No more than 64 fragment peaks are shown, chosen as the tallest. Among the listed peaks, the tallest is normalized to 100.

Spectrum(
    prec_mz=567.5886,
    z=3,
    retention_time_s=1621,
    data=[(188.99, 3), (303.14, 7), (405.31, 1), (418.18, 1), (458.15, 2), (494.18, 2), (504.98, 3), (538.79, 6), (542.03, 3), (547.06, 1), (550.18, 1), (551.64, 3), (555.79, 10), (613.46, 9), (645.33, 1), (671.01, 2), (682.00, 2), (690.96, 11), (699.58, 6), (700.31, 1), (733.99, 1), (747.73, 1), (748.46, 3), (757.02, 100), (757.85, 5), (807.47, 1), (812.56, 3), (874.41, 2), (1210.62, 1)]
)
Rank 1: STN[Deamidated]GDTHLGGDNLDQR
Match probability: 0.95
Monoisotopic mass: 1699.7398 Da | Precursor mass error: +2.5 ppm | Share of listed intensity explained: 75% | Cleavages seen: 7 of 15 | Measured neutral mass: 1699.744 Da | Order not shown by the fragments: N3-D5, T6-H7, G9-D11, N12-D14, Q15-R16
Labelled peaks:
188.99: b2
303.14: y2
494.18: y9(2+)
504.98: y14(3+)
538.79: y15(3+)
613.46: y11(2+)
645.33: y5
690.96: b14-H2O(2+) or y13-NH3(2+)
757.02: y14(2+)
874.41: y8

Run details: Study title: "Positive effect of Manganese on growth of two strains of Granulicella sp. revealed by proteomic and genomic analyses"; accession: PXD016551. In terms of species, the sample is from Granulicella sp. Cells bead-beaten in TE buffer, cytosolic proteins separated by SDS-PAGE, lanes cut into 10 slices, in-gel trypsin digestion; EASY-nLC II 76 min gradient, LTQ Orbitrap Velos, data-dependent top-20 CID, positive mode. Sample details: strain: WH15; genome: CP042596; material: cells (cytosolic protein extract); time: day 4 of growth; medium: PSYL5 medium. The proteins had been digested by trypsin. Spectra were recorded on LTQ Orbitrap Velos using CID fragmentation. Fragments were measured at unit resolution, so match them within 0.5 m/z.